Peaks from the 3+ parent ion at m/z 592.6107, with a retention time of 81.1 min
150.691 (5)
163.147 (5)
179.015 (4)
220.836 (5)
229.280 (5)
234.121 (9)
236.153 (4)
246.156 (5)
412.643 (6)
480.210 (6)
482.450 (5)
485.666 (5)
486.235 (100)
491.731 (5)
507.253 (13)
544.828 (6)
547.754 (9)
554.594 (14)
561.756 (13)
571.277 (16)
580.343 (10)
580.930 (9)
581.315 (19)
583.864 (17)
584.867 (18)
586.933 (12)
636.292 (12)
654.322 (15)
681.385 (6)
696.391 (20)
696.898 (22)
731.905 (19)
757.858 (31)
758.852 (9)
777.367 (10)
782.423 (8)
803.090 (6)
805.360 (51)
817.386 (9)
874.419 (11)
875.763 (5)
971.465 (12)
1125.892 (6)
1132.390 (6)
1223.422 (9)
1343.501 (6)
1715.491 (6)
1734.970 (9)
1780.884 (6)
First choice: NFDKYHPGYFGKVGM(+15.99)
Probability correct: 99%
Monoisotopic mass: 1774.8137 Da
Matched intensity: 53%
Backbone bonds with an ion: 9 of 14
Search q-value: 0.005
Protein match: Large ribosomal subunit protein uL15 (RPL27A, P46776)
Protein's organism: Homo sapiens
Order not shown by the fragments: D3-K4, Y5-H6, G11-V13, G14-M15
Marked peaks:
| m/z | ion |
|---|---|
| 507.253 | y(5) |
| 654.322 | y(6) |
| 817.386 | y(7) |
| 874.419 | y(8) |
| 971.465 | y(9) |
| 486.235 | y(9) 2+ |
| 636.292 | y(11) 2+ |
| 757.858 | y(13) 2+ |
| 554.594 | y(14) 3+ |
| 805.360 | b(6) |
| 561.756 | b(9) 2+ |
| 777.367 | b(13) 2+ |
| 234.121 | a(2) |
| 571.277 | precursor-CH4SO 3+ |
| 586.933 | precursor-NH3 3+ |

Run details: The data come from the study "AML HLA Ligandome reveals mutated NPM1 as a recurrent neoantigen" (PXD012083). Derived from Homo sapiens. Conditions of this sample: material: peripheral blood mononuclear cells; clinical group: acute myeloid leukemia; extract: HLA-bound peptides (immunoprecipitation). The workflow contained no protease digestion step. Which fragmentation method? CID.